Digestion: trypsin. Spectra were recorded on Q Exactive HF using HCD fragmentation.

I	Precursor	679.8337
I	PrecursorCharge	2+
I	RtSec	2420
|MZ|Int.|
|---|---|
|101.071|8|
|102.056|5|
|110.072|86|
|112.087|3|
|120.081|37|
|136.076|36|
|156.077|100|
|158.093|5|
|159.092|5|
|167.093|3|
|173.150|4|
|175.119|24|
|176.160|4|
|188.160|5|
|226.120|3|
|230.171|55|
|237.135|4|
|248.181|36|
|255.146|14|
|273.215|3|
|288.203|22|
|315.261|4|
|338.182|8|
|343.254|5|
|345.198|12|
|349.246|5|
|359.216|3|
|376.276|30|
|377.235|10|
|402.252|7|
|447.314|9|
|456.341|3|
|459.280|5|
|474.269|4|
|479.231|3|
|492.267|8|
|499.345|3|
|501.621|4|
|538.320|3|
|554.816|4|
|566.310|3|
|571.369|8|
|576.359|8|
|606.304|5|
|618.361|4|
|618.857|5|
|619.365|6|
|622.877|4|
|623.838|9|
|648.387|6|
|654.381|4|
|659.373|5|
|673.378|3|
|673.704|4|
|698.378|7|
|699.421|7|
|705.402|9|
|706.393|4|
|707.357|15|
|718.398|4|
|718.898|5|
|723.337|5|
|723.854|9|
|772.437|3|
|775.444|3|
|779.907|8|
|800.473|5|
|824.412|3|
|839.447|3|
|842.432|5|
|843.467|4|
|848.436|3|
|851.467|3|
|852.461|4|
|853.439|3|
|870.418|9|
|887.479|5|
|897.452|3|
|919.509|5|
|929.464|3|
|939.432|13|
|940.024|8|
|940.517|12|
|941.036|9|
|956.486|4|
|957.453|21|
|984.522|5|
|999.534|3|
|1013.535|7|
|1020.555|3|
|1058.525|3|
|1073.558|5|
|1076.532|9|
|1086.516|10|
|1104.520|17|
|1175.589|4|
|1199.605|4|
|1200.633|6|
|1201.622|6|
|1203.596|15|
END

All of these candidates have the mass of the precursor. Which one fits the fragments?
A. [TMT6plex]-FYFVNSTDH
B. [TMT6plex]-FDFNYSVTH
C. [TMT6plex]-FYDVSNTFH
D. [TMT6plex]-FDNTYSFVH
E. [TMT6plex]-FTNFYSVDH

D fits best.

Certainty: 99%
Ions assigned: 110.072 imm(H), 120.081 imm(F), 136.076 imm(Y), 156.077 y1, 230.171 whole tag, 237.135 y2-H2O, 255.146 y2, 349.246 a1, 377.235 b1, 492.267 b2, 606.304 b3, 707.357 b4, 870.418 b5, 929.464 a6, 939.432 b6-H2O, 957.453 b6, 1076.532 a7, 1086.516 b7-H2O, 1104.520 b7, 1175.589 a8, 1203.596 b8